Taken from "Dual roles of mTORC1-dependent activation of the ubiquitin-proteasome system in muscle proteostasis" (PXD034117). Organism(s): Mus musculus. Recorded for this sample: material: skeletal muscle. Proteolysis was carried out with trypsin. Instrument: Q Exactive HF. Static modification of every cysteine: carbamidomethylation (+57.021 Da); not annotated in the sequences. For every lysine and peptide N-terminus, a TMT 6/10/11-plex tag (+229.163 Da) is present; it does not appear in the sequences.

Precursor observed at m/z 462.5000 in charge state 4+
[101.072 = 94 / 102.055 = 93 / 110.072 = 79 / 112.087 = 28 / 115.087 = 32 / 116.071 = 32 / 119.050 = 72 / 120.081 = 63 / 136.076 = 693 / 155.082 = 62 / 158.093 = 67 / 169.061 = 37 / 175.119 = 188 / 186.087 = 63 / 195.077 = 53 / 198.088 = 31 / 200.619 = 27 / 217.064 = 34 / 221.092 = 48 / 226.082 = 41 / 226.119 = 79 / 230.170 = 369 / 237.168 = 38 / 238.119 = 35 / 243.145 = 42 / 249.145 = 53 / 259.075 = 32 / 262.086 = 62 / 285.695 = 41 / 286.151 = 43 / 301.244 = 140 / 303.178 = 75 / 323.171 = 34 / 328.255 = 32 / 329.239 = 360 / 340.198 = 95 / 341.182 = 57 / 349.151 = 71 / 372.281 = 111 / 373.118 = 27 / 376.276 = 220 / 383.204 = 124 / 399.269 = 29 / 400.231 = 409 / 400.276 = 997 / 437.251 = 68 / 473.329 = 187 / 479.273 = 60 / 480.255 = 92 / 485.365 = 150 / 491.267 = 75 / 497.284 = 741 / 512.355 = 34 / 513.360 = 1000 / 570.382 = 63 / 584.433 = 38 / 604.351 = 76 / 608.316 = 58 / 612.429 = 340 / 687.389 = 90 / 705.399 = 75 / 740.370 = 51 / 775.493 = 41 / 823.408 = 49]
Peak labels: 175.119 = y1 +R, 303.178 = y3 +GA, 400.231 = y4 +P, 200.619 = y4^2, 497.284 = y5 +P, 249.145 = y5^2, 740.370 = y7 +NE, 329.239 = b1 +V, 400.276 = b2 +A, 513.360 = b3 +L, 612.429 = b4 +V, 775.493 = b5 +Y, 158.093 = y1-17, 286.151 = y3-17, 383.204 = y4-17, 480.255 = y5-17, 608.316 = y6-18, 823.408 = y8-64, 301.244 = a1, 372.281 = a2, 485.365 = a3, 584.433 = a4, 155.082 = int. PG, 186.087 = int. GQ, 221.092 = int. YG, 226.119 = int. PGA, 262.086 = int. M(+15.99)N, 323.171 = int. PPGA, 349.151 = int. YGQ, 101.072 = Imm-Q, 102.055 = Imm-E, 112.087 = Imm-R-17, 136.076 = Imm-Y, 230.170 = cleaved tag
Proposed sequence: VALVYGQM(+15.99)NEPPGAR
Confidence: firm, 99%
Modified residues: oxidation on M8; Share of listed intensity explained: 79%; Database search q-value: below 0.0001; Organism: Mus musculus; Order not fixed by the main ion series: G6-M8, N9-E10, G13-A14